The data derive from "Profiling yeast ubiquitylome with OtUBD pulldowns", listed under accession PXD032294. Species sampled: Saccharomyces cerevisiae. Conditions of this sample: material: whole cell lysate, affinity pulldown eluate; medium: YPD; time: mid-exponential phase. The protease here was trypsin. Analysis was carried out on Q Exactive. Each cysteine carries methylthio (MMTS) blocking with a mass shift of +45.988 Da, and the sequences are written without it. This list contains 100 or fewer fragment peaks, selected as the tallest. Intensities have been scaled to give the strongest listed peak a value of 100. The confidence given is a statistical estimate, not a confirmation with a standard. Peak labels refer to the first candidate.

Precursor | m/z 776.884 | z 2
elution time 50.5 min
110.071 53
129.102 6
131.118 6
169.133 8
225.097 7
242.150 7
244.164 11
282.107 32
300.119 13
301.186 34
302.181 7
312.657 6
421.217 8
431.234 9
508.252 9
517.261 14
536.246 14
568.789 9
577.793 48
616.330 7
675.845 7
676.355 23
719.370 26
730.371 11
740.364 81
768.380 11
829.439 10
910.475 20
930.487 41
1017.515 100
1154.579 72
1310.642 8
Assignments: 110.071 -> immonium H | 129.102 -> y1-18 | 225.097 -> internal HS | 244.164 -> y2 | 282.107 -> b3-18 | 300.119 -> b3 | 301.186 -> y3 | 421.217 -> internal SPVH | 508.252 -> a5 | 517.261 -> y5 | 536.246 -> b5 | 568.789 -> y11-18^2 | 577.793 -> y11^2 | 616.330 -> y6 | 719.370 -> y14^2 | 730.371 -> y7 | 829.439 -> y8 | 930.487 -> y9 | 1017.515 -> y10 | 1154.579 -> y11
Likeliest peptide: DSPVHSTVNVSEGPK (99%)
Molecular formula: C65H105N19O25; Monoisotopic mass: 1551.7529 Da; Share of listed intensity explained: 73%; Bond coverage: 11 of 14